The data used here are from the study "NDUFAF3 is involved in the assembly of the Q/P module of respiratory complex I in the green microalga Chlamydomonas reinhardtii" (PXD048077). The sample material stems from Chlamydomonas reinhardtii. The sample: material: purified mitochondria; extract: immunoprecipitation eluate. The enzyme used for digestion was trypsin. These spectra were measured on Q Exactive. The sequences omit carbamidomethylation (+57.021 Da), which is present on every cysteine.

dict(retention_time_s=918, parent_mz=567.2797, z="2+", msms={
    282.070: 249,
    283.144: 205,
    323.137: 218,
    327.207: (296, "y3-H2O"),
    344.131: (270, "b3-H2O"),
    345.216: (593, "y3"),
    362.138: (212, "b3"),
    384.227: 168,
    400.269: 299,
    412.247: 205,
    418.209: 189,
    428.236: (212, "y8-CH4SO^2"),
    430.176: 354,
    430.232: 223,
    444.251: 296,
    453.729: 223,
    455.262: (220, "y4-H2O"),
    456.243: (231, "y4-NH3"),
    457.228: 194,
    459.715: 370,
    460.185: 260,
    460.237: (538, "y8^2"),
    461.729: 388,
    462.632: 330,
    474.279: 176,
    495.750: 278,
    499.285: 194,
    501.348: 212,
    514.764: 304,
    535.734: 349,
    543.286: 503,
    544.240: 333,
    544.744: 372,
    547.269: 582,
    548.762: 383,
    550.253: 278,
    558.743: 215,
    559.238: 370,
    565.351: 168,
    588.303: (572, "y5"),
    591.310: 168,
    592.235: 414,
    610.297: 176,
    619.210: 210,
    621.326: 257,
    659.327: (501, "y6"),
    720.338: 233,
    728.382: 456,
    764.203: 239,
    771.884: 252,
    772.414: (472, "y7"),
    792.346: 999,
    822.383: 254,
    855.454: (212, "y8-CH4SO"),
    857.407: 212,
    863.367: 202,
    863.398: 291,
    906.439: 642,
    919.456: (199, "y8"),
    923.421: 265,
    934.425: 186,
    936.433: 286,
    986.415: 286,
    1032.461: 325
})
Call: DVM[Oxidation]LADQPTK
Confidence: 0.99
Formula: C47H80N12O18S | Monoisotopic mass: 1132.5434 Da | Bonds covered: 5 of 9 | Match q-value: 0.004 | Protein: 3-oxoacyl-[acyl-carrier-protein] reductase (CHLRE_12g495850v5, A8JDL8) | Taxon: Chlamydomonas reinhardtii | Measured neutral mass: 1132.545 Da | Stretches of unproven order: D1-V2, D6-Q7, P8-K10